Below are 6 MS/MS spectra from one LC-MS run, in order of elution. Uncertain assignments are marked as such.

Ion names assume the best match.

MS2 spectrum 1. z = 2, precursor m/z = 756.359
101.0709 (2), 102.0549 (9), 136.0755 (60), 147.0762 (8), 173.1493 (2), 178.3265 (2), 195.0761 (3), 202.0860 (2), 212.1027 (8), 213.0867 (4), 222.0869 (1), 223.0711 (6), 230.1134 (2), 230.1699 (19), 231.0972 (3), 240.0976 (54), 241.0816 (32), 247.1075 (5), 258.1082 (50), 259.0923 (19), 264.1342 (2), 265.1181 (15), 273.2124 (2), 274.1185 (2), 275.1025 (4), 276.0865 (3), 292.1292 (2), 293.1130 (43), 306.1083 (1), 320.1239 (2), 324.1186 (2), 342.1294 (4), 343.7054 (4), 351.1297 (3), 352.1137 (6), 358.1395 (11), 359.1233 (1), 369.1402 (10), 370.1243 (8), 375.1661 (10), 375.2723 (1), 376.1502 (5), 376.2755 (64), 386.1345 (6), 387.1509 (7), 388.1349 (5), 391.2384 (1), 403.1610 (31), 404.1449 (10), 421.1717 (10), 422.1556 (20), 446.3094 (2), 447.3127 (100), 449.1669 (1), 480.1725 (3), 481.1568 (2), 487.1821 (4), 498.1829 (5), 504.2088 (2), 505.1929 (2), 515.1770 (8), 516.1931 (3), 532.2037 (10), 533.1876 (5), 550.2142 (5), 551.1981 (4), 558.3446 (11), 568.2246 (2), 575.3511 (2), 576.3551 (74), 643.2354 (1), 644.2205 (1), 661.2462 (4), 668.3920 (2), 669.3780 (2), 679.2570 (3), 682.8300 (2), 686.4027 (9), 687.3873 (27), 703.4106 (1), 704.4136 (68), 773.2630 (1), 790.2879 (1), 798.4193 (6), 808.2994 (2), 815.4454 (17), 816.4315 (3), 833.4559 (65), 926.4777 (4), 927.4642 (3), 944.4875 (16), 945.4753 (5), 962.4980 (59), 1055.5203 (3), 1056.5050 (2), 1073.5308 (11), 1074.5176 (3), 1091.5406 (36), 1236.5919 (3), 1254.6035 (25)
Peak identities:
mz,ion
376.2755,y1
447.3127,y2
576.3551,y3
704.4136,y4
833.4559,y5
962.4980,y6
1091.5406,y7
1254.6035,y8
258.1082,b2
421.1717,b3
550.2142,b4
679.2570,b5
808.2994,b6
558.3446,y3-H2O
686.4027,y4-H2O
687.3873,y4-NH3
815.4454,y5-H2O
816.4315,y5-NH3
944.4875,y6-H2O
945.4753,y6-NH3
1073.5308,y7-H2O
1074.5176,y7-NH3
1236.5919,y8-H2O
682.8300,y9-H2O(2+)
240.0976,b2-H2O
241.0816,b2-NH3
403.1610,b3-H2O
404.1449,b3-NH3
532.2037,b4-H2O
533.1876,b4-NH3
661.2462,b5-H2O
790.2879,b6-H2O
102.0549,a1
230.1134,a2
231.0972,internal EE-CO
259.0923,internal EE
264.1342,internal QY-CO
265.1181,internal YE-CO
275.1025,internal YE-H2O
292.1292,internal QY
293.1130,internal YE
369.1402,internal EEQ-H2O
370.1243,internal EEE-H2O
387.1509,internal EEQ
388.1349,internal EEE
422.1556,internal YEE
516.1931,internal EEEQ
551.1981,internal YEEE
101.0709,imm Q
136.0755,imm Y
230.1699,cleaved tag
Putative IDs:
  EQYEEEQEAK(tmt) (99%)

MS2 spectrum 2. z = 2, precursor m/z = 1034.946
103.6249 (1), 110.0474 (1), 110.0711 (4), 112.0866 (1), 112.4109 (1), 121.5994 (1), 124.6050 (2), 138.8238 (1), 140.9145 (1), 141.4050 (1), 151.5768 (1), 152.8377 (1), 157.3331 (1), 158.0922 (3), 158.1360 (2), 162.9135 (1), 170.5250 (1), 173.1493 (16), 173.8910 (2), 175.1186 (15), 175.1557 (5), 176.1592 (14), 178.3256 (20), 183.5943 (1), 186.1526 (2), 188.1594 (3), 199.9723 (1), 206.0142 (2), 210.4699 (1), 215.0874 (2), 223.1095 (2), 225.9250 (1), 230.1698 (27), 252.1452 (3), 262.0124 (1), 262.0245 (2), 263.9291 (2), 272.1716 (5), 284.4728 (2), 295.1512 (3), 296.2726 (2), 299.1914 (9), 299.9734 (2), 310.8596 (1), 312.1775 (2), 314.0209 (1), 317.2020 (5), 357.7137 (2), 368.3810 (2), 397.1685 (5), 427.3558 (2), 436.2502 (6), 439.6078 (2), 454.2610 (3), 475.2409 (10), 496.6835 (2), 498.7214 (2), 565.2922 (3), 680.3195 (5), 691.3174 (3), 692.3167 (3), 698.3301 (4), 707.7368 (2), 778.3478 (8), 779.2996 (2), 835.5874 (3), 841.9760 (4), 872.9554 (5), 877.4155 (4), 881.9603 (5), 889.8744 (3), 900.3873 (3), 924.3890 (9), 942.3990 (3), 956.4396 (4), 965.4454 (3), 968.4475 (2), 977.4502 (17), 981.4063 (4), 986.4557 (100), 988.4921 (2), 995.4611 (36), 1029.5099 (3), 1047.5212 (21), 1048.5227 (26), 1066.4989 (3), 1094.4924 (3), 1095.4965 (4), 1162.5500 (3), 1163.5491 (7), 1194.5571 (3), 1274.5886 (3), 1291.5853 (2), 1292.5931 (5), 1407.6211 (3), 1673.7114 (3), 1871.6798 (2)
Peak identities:
mz,ion
175.1186,y1
312.1775,y2
475.2409,y3
691.3174,y5
778.3478,y6
877.4155,y7
1047.5212,y9
1162.5500,y10
1291.5853,y11
397.1685,b1
158.0922,y1-NH3
295.1512,y2-NH3
1029.5099,y9-H2O
436.2502,b2-H3PO4
565.2922,b3-H3PO4
680.3195,b4-H3PO4
924.3890,b6-H3PO4
981.4063,b7-H3PO4
1094.4924,b8-H3PO4
110.0711,imm H
112.0866,imm R-NH3
230.1698,cleaved tag
1048.5227,y9 iso1
1095.4965,b8-H3PO4 iso1
Putative IDs:
  (tmt)-S(ph)HEDEDGIVSSEYHR (99%)

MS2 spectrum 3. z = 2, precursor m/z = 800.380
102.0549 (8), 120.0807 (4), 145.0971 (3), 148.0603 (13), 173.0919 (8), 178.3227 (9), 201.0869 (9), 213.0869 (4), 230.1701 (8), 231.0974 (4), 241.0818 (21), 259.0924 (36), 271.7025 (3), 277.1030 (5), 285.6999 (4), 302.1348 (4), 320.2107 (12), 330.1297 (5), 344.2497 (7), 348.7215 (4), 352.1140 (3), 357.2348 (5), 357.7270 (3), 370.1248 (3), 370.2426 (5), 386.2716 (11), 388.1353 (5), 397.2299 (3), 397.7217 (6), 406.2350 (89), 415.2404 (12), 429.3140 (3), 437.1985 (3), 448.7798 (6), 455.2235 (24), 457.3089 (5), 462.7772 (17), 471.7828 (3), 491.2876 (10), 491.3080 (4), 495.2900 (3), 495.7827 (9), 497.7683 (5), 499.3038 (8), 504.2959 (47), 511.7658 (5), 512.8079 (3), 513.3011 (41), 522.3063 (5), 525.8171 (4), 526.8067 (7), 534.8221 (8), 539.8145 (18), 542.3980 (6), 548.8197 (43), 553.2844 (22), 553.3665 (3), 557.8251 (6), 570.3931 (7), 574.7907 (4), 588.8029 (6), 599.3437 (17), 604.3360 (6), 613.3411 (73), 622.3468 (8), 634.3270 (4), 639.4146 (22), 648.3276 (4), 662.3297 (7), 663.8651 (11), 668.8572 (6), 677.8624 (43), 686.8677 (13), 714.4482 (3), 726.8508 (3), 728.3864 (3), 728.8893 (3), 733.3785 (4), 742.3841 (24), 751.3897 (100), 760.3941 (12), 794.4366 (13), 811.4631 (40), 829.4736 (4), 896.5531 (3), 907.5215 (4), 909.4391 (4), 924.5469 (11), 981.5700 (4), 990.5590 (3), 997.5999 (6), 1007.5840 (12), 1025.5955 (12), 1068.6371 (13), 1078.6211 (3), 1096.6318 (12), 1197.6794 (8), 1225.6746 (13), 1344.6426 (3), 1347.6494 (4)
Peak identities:
mz,ion
148.0603,y1
277.1030,y2
386.2716,b1
457.3089,b2
570.3931,b3
909.4391,b6
455.2235,b6(2+)
511.7658,b7(2+)
662.3297,b10(2+)
726.8508,b11(2+)
259.0924,y2-H2O
388.1353,y3-H2O
553.3665,b3-NH3
639.4146,b4-H3PO4
811.4631,b6-H3PO4
406.2350,b6-H3PO4(2+)
924.5469,b7-H3PO4
462.7772,b7-H3PO4(2+)
1025.5955,b8-H3PO4
513.3011,b8-H3PO4(2+)
553.2844,b8-H2O(2+)
1096.6318,b9-H3PO4
548.8197,b9-H3PO4(2+)
588.8029,b9-H2O(2+)
1225.6746,b10-H3PO4
613.3411,b10-H3PO4(2+)
677.8624,b11-H3PO4(2+)
429.3140,a2
542.3980,a3
751.3897,parent-H3PO4(2+)
145.0971,internal TA-CO
173.0919,internal TA
201.0869,internal AE
302.1348,internal TAE
330.1297,internal AEE
102.0549,imm E
230.1701,cleaved tag
Putative IDs:
  (tmt)-RAIS(ph)GDLTAEEE (99%)

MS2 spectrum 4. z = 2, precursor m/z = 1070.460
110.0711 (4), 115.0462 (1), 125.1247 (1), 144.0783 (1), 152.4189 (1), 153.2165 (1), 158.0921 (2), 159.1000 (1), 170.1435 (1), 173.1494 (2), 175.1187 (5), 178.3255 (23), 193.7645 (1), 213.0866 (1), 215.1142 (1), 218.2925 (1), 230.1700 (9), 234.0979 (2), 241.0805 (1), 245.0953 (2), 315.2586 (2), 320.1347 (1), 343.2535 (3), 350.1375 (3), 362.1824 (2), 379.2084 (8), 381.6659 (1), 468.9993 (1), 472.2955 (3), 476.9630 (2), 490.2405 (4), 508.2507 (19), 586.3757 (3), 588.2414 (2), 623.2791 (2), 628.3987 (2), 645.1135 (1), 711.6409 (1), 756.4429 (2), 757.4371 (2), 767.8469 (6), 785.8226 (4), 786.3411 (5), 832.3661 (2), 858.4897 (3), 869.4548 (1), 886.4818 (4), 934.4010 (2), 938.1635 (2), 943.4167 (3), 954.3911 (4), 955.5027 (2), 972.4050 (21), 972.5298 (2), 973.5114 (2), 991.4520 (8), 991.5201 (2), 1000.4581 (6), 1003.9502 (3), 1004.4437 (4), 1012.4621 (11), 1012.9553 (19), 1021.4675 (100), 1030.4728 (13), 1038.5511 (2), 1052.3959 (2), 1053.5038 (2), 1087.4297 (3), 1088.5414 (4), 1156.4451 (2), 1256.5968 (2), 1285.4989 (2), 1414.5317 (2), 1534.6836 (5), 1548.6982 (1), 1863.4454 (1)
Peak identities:
mz,ion
175.1187,y1
379.2084,y3
508.2507,y4
623.2791,y5
786.3411,y6
972.4050,y8
1087.4297,y9
343.2535,b1
472.2955,b2
628.3987,b3
757.4371,b4
886.4818,b5
158.0921,y1-NH3
215.1142,y2-NH3
362.1824,y3-NH3
490.2405,y4-H2O
954.3911,y8-H2O
1156.4451,y10-H3PO4
1285.4989,y11-H3PO4
1414.5317,y12-H3PO4
785.8226,y13-H3PO4(2+)
869.4548,b5-NH3
955.5027,b6-H3PO4
1256.5968,b9-H3PO4
1534.6836,b11-H3PO4
767.8469,b11-H3PO4(2+)
832.3661,b12-H3PO4(2+)
315.2586,a1
858.4897,a5
1021.4675,parent-H3PO4(2+)
230.1700,cleaved tag
Putative IDs:
  (tmt)-IEREES(ph)DGEYDEFGR (99%)

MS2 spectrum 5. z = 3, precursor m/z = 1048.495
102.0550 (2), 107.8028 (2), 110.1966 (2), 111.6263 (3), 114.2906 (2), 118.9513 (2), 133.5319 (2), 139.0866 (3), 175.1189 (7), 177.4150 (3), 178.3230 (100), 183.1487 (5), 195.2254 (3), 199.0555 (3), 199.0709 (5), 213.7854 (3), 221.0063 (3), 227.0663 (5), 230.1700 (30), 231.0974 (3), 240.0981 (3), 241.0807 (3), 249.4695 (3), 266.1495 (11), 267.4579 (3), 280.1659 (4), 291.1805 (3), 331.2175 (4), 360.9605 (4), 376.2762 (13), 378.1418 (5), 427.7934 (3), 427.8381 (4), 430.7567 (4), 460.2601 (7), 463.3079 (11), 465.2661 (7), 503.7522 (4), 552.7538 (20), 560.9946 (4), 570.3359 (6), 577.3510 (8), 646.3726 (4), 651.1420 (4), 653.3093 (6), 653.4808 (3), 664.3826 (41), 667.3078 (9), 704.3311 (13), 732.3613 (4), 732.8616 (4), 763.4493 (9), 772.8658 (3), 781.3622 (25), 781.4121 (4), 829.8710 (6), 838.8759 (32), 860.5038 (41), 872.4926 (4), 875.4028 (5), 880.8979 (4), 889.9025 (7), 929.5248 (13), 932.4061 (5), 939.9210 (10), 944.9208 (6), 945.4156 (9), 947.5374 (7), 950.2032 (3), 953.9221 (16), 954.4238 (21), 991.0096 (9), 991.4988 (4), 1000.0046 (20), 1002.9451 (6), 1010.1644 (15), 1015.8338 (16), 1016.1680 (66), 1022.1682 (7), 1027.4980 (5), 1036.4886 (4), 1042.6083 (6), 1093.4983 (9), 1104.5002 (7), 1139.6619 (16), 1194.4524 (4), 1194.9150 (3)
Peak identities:
mz,ion
376.2762,y1
463.3079,y2
577.3510,y3
664.3826,y4
763.4493,y5
860.5038,y6
430.7567,y6(2+)
1027.4980,y7
331.2175,b1
460.2601,b2
704.3311,b4
646.3726,y4-H2O
929.5248,y7-H3PO4
465.2661,y7-H3PO4(2+)
1042.6083,y8-H3PO4
1139.6619,y9-H3PO4
570.3359,y9-H3PO4(2+)
829.8710,b12-NH3(2+)
944.9208,b14-NH3(2+)
378.1418,internal PLS(ph)
102.0550,imm E
230.1700,cleaved tag
945.4156,b14-NH3(2+) iso1
Putative IDs:
  (tmt)-TEEDRENTQIDDTEPLS(ph)PVSNSK(tmt) at M+1 (75%)
  (tmt)-TEEDREN(deam)T(ph)QIDDTEPLSPVSNSK(tmt) (25%)

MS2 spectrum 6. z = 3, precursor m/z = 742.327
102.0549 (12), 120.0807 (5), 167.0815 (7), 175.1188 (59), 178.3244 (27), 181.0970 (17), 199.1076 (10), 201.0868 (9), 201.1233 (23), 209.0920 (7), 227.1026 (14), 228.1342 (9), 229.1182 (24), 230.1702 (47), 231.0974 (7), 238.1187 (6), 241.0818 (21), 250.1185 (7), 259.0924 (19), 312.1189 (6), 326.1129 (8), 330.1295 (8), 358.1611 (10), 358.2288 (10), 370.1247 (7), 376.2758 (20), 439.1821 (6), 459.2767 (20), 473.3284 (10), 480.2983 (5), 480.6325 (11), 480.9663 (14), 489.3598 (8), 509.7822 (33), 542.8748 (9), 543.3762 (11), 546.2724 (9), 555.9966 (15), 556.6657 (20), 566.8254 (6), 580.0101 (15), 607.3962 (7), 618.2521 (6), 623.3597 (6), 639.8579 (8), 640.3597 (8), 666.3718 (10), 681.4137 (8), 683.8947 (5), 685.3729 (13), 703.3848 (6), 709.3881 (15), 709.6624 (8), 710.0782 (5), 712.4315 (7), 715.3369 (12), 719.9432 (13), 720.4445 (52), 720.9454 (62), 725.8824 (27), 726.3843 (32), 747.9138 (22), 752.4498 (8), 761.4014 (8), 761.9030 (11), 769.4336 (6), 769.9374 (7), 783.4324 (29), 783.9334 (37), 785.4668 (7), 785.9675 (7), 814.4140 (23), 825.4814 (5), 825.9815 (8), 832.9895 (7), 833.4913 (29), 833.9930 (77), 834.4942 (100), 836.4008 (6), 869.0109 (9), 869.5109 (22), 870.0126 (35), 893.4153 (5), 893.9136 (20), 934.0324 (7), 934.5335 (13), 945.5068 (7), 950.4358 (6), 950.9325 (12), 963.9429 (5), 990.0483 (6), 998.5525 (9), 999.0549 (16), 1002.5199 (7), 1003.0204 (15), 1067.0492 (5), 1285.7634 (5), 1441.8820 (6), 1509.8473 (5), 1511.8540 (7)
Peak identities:
mz,ion
175.1188,y1
326.1129,y2
546.2724,b3
509.7822,b5(2+)
639.8579,b7(2+)
725.8824,b9(2+)
761.4014,b10(2+)
893.4153,b12(2+)
950.4358,b13(2+)
120.0807,imm F
230.1702,cleaved tag
640.3597,b7(2+) iso1
726.3843,b9(2+) iso1
761.9030,b10(2+) iso1
950.9325,b13(2+) iso1
Putative IDs:
  (tmt)-NSDK(tmt)DIFGDAC(mmts)DNC(triox)R (40%)

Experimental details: The sample comes from Mus musculus. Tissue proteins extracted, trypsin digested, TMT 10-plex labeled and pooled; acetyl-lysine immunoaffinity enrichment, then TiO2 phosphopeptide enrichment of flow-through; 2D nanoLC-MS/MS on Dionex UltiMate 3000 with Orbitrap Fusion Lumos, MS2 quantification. Sample conditions: strain: C57BL/6J; material: quadriceps muscle; extract: TiO2 phosphopeptide enrichment (acetyl-lysine flow-through); sex: male; mixed groups: young, aged, aged + Corylin, pooled reference. Proteolytic enzyme: trypsin. Note that the instrument was Orbitrap Fusion Lumos.